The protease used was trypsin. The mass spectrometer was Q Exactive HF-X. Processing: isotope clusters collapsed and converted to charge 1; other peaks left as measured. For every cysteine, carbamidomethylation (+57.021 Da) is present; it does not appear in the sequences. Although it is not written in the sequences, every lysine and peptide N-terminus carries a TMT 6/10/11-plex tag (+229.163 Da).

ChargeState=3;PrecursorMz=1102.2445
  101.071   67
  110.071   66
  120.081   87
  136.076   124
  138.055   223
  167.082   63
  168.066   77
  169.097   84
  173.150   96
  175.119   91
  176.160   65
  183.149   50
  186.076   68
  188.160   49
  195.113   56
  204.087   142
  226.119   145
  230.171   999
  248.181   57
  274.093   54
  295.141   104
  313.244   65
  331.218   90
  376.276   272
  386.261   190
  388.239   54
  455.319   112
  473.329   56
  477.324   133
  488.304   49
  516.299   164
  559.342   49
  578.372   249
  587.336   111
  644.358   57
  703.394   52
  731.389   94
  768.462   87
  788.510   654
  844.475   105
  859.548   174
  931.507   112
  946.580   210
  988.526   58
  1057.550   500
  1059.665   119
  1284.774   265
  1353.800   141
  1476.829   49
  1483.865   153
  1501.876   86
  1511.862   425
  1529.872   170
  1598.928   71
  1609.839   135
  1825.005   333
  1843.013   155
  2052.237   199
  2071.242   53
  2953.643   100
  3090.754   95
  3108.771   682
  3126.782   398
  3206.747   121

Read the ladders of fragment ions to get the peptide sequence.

A precursor at m/z 1102.2445 with charge 3+ means a neutral mass of 3303.712 Da.

Take water plus a proton (19.018) as the start and read the y series from the C-terminus:
y1 376.276: +357.258 = K(+229.16)
y2 477.324: +101.048 = T
y3 578.372: +101.048 = T
y5 788.510: +210.138 = a gap that could be L/I + P
y6 859.548: +71.038 = A
y7 946.580: +87.032 = S
y8 1059.665: +113.085 = L/I
y10 1284.774: +225.109 = a gap that could be P + Q
What is left from the last y ion to MH+: 2019.94 = a gap that this step does not resolve

b ladder, read from the N-terminal end, beginning with a proton (1.007):
b1 331.218: +330.211 = T with the terminal +229.16
b2 388.239: +57.021 = G
b3 516.299: +128.060 = Q
b4 587.336: +71.037 = A
b5 644.358: +57.022 = G
b6 731.389: +87.031 = S
b7 844.475: +113.086 = L/I
b8 931.507: +87.032 = S
b9 988.526: +57.019 = G
b(n) 1609.839: +621.313 = a gap that this step does not resolve

Given the precursor mass, the b ion at 1609.839 and the y ion at 1284.774 break bonds that are 411.11 apart: a gap that this step does not resolve

Sequence with mass gaps: TGQAGSLSG<gap 621.313><gap 411.11><gap 225.109>LSA<gap 210.138>TTK. L stands for leucine or isoleucine, which have the same mass.

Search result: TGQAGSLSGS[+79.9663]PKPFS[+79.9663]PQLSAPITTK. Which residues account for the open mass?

621.313 Da is S[+79.9663]PK[+229.1629], whose residues add up to 621.309.
411.11 Da is PFS[+79.9663], whose residues add up to 411.120.
225.109 Da is PQ, whose residues add up to 225.111.
210.138 Da is PI, whose residues add up to 210.137.
The peptide's calculated mass is 3303.713 Da.

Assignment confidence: 0.99
Matched peaks: intact tag = 230.17; y5 = 788.51; b10-H3PO4 = 1057.55; b12-H3PO4 = 1511.86; y1 = 376.28; y10 = 1284.77; y3 = 578.37; y7 = 946.58; y15-H3PO4 = 2052.24; y6 = 859.55; b3 = 516.30; internal-PQ = 226.12; y11-H3PO4 = 1353.80; b12 = 1609.84; y2 = 477.32; y8 = 1059.67; internal-PK = 455.32; b8 = 931.51; b4 = 587.34; b7 = 844.48; b6 = 731.39; b1 = 331.22; immonium F = 120.08; internal-AP = 169.10; immonium Q = 101.07; b9 = 988.53; b5 = 644.36; b2 = 388.24; a6 = 703.39; a4 = 559.34; a3 = 488.30